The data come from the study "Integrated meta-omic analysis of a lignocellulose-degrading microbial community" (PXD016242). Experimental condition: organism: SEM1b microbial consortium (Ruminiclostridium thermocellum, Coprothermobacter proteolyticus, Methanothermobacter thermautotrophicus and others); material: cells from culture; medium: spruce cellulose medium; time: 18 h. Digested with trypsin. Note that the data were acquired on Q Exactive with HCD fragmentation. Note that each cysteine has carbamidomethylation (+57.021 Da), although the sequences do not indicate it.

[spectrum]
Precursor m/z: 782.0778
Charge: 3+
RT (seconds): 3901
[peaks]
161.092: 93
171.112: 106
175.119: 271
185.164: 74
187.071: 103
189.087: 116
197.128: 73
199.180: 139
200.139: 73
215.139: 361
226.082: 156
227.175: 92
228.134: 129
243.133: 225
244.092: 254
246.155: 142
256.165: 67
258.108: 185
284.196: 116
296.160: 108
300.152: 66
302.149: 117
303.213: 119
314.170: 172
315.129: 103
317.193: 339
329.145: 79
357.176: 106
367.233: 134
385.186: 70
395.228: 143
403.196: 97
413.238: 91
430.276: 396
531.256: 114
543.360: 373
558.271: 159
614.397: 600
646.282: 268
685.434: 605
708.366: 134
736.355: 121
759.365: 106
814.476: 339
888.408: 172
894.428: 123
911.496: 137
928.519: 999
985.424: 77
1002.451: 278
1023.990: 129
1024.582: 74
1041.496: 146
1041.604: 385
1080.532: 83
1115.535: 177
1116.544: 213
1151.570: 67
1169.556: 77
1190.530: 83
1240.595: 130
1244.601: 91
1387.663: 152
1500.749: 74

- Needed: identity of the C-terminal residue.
  Arginine, i.e. R.

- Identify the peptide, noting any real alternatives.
  STPGFTGADLENLLNEAALLAAR
Probability: 0.99

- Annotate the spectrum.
  a2 (161.092), y1 (175.119), AD internal (187.071), b2 (189.087), LL-CO internal (199.180), NL-CO internal (200.139), LE-CO internal (215.139), EN-H2O internal (226.082), LL internal (227.175), NL internal (228.134), LE internal (243.133), EN internal (244.092), y2 (246.155), AAL internal (256.165), ADL internal (300.152), PGF internal (302.149), NEA internal (315.129), y3 (317.193), LEN internal (357.176), TPGF internal (403.196), y4 (430.276), PGFTGA internal (531.256), y5 (543.360), y6 (614.397), y7 (685.434), y8 (814.476), y9-NH3 (911.496), y9 (928.519), y10-NH3 (1024.582), y10 (1041.604), b12 (1190.530)